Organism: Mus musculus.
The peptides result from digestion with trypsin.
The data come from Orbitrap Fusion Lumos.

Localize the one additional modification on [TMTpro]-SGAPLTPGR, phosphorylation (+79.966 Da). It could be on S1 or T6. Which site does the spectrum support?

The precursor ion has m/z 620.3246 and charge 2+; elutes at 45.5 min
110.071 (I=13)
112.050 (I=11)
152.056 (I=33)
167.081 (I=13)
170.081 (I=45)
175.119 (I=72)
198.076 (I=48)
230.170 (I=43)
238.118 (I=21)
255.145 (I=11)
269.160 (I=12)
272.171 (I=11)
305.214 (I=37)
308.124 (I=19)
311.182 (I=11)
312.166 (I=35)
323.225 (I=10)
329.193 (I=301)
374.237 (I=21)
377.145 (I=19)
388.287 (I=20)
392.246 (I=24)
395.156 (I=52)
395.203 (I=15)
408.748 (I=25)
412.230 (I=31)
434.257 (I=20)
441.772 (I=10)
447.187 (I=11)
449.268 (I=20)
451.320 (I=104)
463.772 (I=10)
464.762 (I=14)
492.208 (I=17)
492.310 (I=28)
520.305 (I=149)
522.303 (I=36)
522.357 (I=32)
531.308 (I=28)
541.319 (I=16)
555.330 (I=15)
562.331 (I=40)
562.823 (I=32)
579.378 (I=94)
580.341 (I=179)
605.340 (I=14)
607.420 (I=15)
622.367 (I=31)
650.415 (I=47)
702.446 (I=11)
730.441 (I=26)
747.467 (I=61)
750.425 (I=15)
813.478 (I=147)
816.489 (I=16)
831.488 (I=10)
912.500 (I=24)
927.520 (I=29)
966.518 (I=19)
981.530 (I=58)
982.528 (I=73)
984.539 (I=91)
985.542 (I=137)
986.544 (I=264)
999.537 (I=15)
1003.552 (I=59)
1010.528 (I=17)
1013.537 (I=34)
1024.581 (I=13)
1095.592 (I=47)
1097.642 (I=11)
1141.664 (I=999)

On the basis of b1 at 392.246, b3 at 520.305 and b5 at 730.441, the site that fits is T6, not S1. T6 is the site: [TMTpro]-SGAPLT[Phospho]PGR.

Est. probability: 0.99
Peak assignments:
y1: 175.119
y3: 329.193
b1: 392.246
b2: 449.268
b3: 520.305
b5: 730.441
y3-H2O: 311.182
y3-NH3: 312.166
y4-H3PO4: 412.230
y6-H3PO4: 622.367
y8-H3PO4: 750.425
b6-H3PO4: 813.478
a3: 492.310
a5: 702.446
tag ion: 305.214